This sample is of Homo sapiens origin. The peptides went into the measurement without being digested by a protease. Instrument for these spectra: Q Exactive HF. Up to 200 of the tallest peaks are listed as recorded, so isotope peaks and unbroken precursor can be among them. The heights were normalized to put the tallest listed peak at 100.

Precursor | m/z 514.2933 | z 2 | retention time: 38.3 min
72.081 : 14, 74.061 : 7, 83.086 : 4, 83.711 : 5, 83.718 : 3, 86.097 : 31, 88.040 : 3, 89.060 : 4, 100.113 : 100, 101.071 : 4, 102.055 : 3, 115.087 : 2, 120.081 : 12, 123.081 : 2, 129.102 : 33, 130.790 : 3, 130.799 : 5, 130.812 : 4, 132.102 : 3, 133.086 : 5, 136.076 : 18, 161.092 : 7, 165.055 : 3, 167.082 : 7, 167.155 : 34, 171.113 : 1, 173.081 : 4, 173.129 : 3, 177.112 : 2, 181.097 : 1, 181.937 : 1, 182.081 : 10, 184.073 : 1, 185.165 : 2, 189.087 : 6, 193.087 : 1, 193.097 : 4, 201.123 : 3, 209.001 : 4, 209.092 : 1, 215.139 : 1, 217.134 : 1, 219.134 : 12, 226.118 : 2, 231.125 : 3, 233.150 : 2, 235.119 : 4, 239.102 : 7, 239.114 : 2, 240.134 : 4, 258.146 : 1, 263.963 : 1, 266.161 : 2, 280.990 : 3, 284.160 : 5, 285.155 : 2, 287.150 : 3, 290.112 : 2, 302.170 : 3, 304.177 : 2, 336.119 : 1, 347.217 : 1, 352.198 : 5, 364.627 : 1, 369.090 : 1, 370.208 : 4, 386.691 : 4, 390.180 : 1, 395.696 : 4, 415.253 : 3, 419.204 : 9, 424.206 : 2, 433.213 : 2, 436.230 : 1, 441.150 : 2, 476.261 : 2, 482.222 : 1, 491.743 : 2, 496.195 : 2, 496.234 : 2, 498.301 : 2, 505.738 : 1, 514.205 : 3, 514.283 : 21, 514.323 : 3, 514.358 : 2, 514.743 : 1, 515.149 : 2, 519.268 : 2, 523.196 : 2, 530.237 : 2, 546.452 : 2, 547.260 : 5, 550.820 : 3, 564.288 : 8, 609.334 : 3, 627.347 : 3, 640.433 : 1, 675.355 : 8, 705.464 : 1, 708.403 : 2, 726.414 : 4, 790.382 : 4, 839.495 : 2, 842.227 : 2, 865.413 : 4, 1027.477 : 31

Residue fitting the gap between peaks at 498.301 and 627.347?
The residue matching the gap of 129.046 is glutamate (E), residue mass 129.043.

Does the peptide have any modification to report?
No modifications to list.

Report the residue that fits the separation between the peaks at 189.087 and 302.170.
The separation is 113.083, consistent with leucine or isoleucine (L/I) at residue mass 113.084.

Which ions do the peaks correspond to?
132.102 → y(1)
233.150 → y(2)
370.208 → y(3)
498.301 → y(4)
627.347 → y(5)
726.414 → y(6)
839.495 → y(7)
189.087 → b(2)
302.170 → b(3)
215.139 → y(2)-18
352.198 → y(3)-18
609.334 → y(5)-18
708.403 → y(6)-18
284.160 → b(3)-18
74.061 → a(1)
161.092 → a(2)
72.081 → V immonium
86.097 → L/I immonium
102.055 → E immonium

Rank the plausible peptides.
#1 TSLVEKHTL | 99%

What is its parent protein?
Ninein (NIN, Q8N4C6), residues 771 to 779.

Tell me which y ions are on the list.
y1, y2, y3, y4, y5, y6 and y7.

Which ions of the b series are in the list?
b2 and b3.